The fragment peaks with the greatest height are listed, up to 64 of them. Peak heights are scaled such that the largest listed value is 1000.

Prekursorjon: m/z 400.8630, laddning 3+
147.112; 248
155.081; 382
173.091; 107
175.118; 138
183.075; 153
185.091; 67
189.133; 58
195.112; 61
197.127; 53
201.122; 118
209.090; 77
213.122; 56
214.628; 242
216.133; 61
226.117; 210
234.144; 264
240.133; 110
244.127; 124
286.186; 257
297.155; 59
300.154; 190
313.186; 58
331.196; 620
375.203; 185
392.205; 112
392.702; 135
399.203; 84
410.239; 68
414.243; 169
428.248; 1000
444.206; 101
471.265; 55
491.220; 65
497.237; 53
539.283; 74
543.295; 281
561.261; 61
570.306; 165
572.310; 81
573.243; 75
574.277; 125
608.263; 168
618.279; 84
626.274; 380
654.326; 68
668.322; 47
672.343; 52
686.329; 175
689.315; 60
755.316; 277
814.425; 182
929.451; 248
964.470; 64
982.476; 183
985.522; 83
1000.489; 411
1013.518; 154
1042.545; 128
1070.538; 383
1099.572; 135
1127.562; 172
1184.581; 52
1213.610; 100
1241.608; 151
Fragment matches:
147.112 → y1
234.144 → y2
331.196 → y3
428.248 → y4
214.628 → y4++
686.329 → y6
814.425 → y7
929.451 → y8
1000.489 → y9
216.133 → y2-H2O
313.186 → y3-H2O
410.239 → y4-H2O
539.283 → y5-H2O
668.322 → y6-H2O
399.203 → y7-NH3++
982.476 → y9-H2O
183.075 → b2-H2O
497.237 → b5-H2O
626.274 → b6-H2O
755.316 → b7-H2O
173.091 → a2
244.127 → a3
185.091 → int(PS)
195.112 → int(PP)
444.206 → int(ADKE)
Top hit: EAADKEEPPSK (99%)
PTMs: none | Bonds covered: 8 of 10 | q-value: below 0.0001 | Protein: Cleavage and polyadenylation specificity factor subunit 1 (CPSF1, Q10570) | Residues: 410-420 | Species: Homo sapiens | Observed mass: 1199.567 Da | Order taken from the database: E1-A2

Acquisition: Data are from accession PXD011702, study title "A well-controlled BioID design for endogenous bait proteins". The biological source of the sample is Homo sapiens. Conditions of this sample: strain: HCT116; material: cells; treatment: doxorubicin and biotin; dose: doxorubicin 1 µM; biotin 50 µM; time: 24 h; medium: McCoy's 5A with dialyzed FBS; extract: streptavidin enrichment of biotinylated proteins. enzyme=trypsin. Which instrument? Q Exactive. Multiply charged fragments may be listed at their singly charged m/z, since the data were charge-deconvoluted.